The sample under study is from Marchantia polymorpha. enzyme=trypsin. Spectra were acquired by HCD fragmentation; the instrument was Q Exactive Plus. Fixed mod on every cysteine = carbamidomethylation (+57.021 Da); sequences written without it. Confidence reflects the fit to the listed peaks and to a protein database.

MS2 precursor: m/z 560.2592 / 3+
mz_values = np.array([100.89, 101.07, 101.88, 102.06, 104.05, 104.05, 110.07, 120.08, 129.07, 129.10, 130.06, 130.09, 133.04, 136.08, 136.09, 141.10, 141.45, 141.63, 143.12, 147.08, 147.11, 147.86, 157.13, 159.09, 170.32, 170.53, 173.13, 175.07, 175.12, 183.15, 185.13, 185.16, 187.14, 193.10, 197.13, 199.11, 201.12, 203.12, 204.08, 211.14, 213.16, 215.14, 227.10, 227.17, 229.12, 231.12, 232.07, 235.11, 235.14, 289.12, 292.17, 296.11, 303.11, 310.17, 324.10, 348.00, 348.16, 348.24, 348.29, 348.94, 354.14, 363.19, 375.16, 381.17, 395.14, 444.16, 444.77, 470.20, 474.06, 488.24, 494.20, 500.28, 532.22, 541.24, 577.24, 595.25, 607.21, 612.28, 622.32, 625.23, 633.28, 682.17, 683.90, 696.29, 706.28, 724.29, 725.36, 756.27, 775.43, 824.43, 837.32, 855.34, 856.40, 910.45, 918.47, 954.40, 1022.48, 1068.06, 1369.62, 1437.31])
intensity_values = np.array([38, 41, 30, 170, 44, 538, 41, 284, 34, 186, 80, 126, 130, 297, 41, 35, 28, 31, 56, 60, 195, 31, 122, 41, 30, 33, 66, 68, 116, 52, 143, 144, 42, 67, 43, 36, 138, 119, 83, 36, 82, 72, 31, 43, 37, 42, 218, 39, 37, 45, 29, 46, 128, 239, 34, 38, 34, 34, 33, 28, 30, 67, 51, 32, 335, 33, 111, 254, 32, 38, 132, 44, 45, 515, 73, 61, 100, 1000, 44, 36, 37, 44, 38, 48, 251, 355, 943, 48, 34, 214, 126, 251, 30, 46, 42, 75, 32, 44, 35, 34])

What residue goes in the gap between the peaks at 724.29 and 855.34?
The difference is 131.05, which corresponds to methionine (M), residue mass 131.04.

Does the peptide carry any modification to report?
No, none to report.

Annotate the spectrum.
147.11 y1 | 310.17 y2 | 470.20 y3 | 541.24 y4 | 612.28 y5 | 725.36 y6 | 363.19 y6^2 | 824.43 y7 | 232.07 b2 | 395.14 b3 | 494.20 b4 | 595.25 b5 | 724.29 b6 | 855.34 b7 | 954.40 b8 | 129.10 y1-18 | 130.09 y1-17 | 292.17 y2-18 | 147.08 y2-17^2 | 577.24 b5-18 | 706.28 b6-18 | 837.32 b7-18 | 133.04 a1 | 204.08 a2 | 157.13 internal LA-28 | 173.13 internal VT-28 | 185.13 internal LA | 185.16 internal VL-28 | 201.12 internal VT | 203.12 internal MV-28 | 213.16 internal VL | 231.12 internal MV | 235.11 internal AY | 296.11 internal CY-28 | 303.11 internal AAC | 324.10 internal CY | 102.06 immonium E | 104.05 immonium M | 136.08 immonium Y

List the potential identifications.
CAYVTEMVLAACYK
Chance of being right: 99%

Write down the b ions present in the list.
b2, b3, b4, b5, b6, b7 and b8.

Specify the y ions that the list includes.
y1, y2, y3, y4, y5, y6 and y7.

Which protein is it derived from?
Fructose-bisphosphate aldolase (AXG93_4324s1250, A0A176VZW8), residues 197 to 210.

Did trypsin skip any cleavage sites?
No, none.